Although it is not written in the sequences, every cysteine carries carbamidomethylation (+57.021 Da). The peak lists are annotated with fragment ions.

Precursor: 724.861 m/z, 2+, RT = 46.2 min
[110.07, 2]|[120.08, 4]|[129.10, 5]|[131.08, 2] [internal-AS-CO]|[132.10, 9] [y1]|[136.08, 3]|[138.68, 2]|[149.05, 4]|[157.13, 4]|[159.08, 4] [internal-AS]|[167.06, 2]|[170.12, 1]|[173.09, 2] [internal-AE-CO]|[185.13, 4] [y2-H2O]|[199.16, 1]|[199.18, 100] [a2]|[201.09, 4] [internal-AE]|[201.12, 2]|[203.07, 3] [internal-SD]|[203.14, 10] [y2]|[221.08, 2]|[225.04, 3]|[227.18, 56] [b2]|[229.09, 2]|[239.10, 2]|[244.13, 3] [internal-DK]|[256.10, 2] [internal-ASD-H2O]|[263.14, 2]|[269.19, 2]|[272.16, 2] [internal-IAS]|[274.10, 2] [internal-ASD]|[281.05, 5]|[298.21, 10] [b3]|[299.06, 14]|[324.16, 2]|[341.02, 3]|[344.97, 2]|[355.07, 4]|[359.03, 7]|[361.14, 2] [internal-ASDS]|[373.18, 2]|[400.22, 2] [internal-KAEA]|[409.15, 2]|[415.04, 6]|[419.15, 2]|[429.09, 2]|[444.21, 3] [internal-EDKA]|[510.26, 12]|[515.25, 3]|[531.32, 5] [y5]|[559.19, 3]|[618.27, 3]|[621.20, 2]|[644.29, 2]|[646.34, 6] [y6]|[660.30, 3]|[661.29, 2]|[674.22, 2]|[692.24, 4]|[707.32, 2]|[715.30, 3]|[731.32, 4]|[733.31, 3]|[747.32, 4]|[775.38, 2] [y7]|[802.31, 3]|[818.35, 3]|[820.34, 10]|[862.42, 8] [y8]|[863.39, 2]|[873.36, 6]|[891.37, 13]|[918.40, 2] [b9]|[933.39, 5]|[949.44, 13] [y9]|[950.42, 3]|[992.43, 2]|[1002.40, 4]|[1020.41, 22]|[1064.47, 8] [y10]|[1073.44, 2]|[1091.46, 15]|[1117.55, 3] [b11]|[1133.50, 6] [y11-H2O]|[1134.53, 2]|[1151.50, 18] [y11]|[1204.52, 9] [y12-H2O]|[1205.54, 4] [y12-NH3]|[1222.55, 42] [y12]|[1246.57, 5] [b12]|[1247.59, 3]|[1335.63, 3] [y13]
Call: IIASDSSEDKAEAL [very strong, 99%]
Modified residues: none
Calculated monoisotopic mass: 1447.7042 Da
Matched intensity: 59%
Backbone bonds with an ion: 12 of 13
Order not shown by the fragments: K10-A11

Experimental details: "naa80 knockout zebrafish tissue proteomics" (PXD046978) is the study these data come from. Sample origin: Danio rerio. Sample conditions: material: gut; genotype: wild type. The digesting enzyme was trypsin. The peptide ions were fragmented by HCD; the mass spectrometer was Orbitrap Exploris 480.